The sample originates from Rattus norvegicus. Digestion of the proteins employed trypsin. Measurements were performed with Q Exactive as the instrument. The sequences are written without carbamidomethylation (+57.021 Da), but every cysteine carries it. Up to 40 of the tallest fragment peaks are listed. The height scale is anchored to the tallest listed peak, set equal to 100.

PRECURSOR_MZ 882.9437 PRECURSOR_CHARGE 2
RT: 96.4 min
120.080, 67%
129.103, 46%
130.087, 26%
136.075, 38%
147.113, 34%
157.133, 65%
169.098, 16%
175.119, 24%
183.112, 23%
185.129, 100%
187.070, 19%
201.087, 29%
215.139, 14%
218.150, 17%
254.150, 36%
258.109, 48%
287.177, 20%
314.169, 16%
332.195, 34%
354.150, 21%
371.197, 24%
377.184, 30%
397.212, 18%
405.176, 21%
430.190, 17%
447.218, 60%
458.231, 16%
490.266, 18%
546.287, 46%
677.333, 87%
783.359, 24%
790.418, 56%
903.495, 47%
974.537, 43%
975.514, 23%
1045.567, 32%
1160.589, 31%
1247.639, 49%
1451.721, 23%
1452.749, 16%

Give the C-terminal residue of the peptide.
Residue: lysine (K).

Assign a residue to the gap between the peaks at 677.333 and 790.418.
The residue mass of leucine or isoleucine (L/I) is 113.084, which matches the gap of 113.085.

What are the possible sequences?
{"IAEGFSDAALIMVDNAK": "99%"}

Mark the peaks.
imm. F at 120.080, y1-H2O at 129.103, y1-NH3 at 130.087, y1 at 147.113, a2 at 157.133, b2 at 185.129, EG internal at 187.070, AE internal at 201.087, y2 at 218.150, AEG internal at 258.109, b3 at 314.169, y3 at 332.195, b4 at 371.197, AEGF internal at 405.176, y4-NH3 at 430.190, y4 at 447.218, y5 at 546.287, y6 at 677.333, y7 at 790.418, y8 at 903.495, y9 at 974.537, y10 at 1045.567, y11 at 1160.589, y12 at 1247.639, y14 at 1451.721

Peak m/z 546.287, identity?
m/z 546.287, ion y5, the last 5 residues (VDNAK), charge 1+.